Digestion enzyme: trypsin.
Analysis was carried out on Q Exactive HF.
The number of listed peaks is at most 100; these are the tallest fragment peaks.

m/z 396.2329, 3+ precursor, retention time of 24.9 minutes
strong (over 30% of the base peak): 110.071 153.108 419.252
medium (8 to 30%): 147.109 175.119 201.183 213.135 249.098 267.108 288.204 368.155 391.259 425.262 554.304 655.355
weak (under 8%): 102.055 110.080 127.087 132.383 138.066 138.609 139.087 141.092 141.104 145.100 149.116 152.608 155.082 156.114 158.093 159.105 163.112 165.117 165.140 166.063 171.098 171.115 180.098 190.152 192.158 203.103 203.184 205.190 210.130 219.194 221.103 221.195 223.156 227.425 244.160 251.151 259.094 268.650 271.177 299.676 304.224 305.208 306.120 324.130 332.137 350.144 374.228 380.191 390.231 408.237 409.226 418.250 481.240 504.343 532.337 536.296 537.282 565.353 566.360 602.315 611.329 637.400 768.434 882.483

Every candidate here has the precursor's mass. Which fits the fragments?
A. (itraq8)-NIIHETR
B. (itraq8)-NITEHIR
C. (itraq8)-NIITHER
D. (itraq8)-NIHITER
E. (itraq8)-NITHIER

(itraq8)-NITEHIR (B). b and y ions that find a matching peak: 5 for A, 9 for B, 5 for C, 5 for D and 6 for E.

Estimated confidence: 99%
Peak annotations:
175.119 → y1
288.204 → y2
425.262 → y3
213.135 → y3^2
554.304 → y4
655.355 → y5
768.434 → y6
419.252 → b1
532.337 → b2
158.093 → y1-17
271.177 → y2-17
408.237 → y3-17
536.296 → y4-18
537.282 → y4-17
268.650 → y4-18^2
391.259 → a1
504.343 → a2
390.231 → prec-18^3
223.156 → internal HI-28
249.098 → internal EH-18
251.151 → internal HI
267.108 → internal EH
350.144 → internal TEH-18
368.155 → internal TEH
380.191 → internal EHI
481.240 → internal ITEH
102.055 → imm(E)
110.071 → imm(H)